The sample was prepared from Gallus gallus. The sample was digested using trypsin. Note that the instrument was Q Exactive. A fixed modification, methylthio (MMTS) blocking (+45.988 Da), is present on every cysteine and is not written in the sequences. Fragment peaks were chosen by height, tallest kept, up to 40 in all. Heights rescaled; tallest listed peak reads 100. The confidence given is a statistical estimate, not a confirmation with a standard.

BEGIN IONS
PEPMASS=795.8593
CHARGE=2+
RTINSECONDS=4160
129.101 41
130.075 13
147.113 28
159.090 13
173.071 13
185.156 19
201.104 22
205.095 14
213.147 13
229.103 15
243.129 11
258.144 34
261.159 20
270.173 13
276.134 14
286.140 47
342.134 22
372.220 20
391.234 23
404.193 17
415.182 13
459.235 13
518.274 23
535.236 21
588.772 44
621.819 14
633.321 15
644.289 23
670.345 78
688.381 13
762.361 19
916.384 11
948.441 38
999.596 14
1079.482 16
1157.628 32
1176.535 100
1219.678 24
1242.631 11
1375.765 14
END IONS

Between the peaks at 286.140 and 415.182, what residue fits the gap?
The gap amounts to 129.042; the matching residue is glutamate (E) at residue mass 129.043.

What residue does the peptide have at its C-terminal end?
It is lysine (K).

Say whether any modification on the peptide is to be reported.
Nope.

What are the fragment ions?
ion	m/z
y1 +K	147.11
y2 +N	261.16
y5 +DEK	633.32
y6 +E	762.36
y7 +W	948.44
y8 +M	1079.48
y9 +P	1176.54
y9(2+)	588.77
b3 +DGI	286.14
b4 +E	415.18
y1-H2O	129.10
y3-NH3	372.22
y10-H2O(2+)	644.29
a3	258.14
Imm-W	159.09

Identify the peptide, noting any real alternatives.
DGIEPMWEDEKNK
Estimated probability: 0.99
Could also be: nothing close

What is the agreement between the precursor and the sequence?
+0.5 ppm, based on a calculated m/z of 795.8589.

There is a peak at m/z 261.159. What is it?
At m/z 261.159 the ion is y2, which denotes the last 2 residues (NK), charge 1+.